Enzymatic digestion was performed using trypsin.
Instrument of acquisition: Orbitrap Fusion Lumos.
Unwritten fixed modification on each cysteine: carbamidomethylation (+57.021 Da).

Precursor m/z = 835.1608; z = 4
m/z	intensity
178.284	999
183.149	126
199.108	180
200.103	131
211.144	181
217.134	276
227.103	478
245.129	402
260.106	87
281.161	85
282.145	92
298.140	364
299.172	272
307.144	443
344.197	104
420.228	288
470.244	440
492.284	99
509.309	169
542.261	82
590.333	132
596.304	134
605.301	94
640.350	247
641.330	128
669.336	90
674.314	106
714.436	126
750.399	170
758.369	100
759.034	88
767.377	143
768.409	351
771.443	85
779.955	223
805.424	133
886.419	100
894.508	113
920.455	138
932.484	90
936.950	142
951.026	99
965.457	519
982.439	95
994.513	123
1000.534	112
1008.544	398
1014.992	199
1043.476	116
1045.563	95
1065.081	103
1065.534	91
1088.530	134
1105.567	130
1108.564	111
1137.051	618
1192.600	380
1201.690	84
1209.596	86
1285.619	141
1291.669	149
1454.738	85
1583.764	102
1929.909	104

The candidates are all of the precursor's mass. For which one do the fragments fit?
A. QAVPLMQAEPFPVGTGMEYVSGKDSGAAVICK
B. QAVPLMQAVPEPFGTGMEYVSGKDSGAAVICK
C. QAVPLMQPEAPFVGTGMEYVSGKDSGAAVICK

C, namely QAVPLMQPEAPFVGTGMEYVSGKDSGAAVICK. Number of matched b and y ions: 25 for A, 21 for B and 27 for C.

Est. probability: 99%
Ion assignments:
183.15  internal PL-CO
199.11  internal PE-CO
200.10  b2
211.14  internal PL
217.13  internal PF-CO
227.10  internal PE
245.13  internal PF
260.11  internal MQ
281.16  b3-H2O
282.15  b3-NH3
298.14  internal PEA
299.17  b3
307.14  y2
344.20  internal PFV
420.23  y3
470.24  internal PLMQ
492.28  b5-NH3
509.31  b5
542.26  internal PEAPF
590.33  y5
640.35  b6
641.33  internal PEAPFV
750.40  b7-H2O
758.37  y22(3+)
768.41  b7
805.42  y8
886.42  y17(2+)
920.46  y9
936.95  y18(2+)
965.46  y19(2+)
994.51  b9
1014.99  y20(2+)
1065.53  b10
1088.53  y21(2+)
1105.57  y11
1137.05  y22(2+)
1192.60  y12
1209.60  b23(2+)
1285.62  y25(2+)
1291.67  y13
1454.74  y14
1583.76  y15
1929.91  y19